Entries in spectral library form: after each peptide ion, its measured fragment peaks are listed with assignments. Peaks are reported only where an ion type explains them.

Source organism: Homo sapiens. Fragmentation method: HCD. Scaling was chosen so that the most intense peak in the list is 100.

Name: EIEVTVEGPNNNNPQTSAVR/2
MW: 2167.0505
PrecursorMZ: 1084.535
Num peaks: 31
175.119 10 y1
201.123 8 internal VT
215.138 10 a2
225.123 9 b2-H2O
229.118 8 internal EV
243.133 9 b2
345.225 7 y3
354.165 10 b3-H2O
372.177 23 b3
432.256 10 y4
471.245 11 b4
533.304 8 y5
554.284 28 b5-H2O
572.290 11 b5
653.348 13 b6-H2O
656.323 7 y12++
684.831 6 y13++
749.354 3 y14++
758.413 42 y7
800.395 4 b7
872.459 14 y8
986.490 3 y9
1100.540 7 y10
1214.592 4 y11
1311.645 47 y12
1351.644 9 y13-NH3
1368.659 100 y13
1480.664 12 y14-NH3
1497.701 74 y14
1596.788 15 y15
1697.826 25 y16
Match probability: 99%

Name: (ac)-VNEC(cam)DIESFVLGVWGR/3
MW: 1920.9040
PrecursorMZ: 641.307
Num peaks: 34
120.081 30 imm(F)
129.103 14 internal GV-CO
157.097 5 internal GV
158.093 2 y1-NH3
159.092 10 imm(W)
171.113 1 internal LG
175.119 6 y1
207.114 4 internal SF-CO
215.114 2 y2-NH3
216.097 2 internal NE-CO
226.083 3 internal NE-H2O
232.141 7 y2
235.108 3 internal SF
244.091 7 internal NE
270.181 2 internal VLG
344.200 2 y6++
401.193 7 y3-NH3
418.220 23 y3
517.289 15 y4
557.282 2 y5-NH3
574.311 100 y5
660.229 3 b5
687.394 58 y6
773.309 4 b6
786.463 15 y7
902.354 3 b7
933.533 5 y8
971.380 6 b8-H2O
989.390 4 b8
1020.561 7 y9
1118.451 4 b9-H2O
1136.465 2 b9
1149.605 3 y10
1235.527 1 b10
Match probability: 99%

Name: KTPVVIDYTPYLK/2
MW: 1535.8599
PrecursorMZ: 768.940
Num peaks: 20
129.102 100 y1-H2O
130.085 6 y1-NH3
136.075 18 imm(Y)
147.112 16 y1
169.133 44 internal PV-CO
197.127 58 internal PV
212.138 14 b2-H2O
230.149 37 b2
260.195 14 y2
296.196 48 internal PVV
409.280 9 internal PVVI
520.314 59 y4
654.365 70 y11++
704.893 14 y12++
759.924 51 prec-H2O++
784.427 34 y6
899.449 46 y7
1012.530 82 y8
1111.596 92 y9
1307.718 94 y11
Match probability: 90%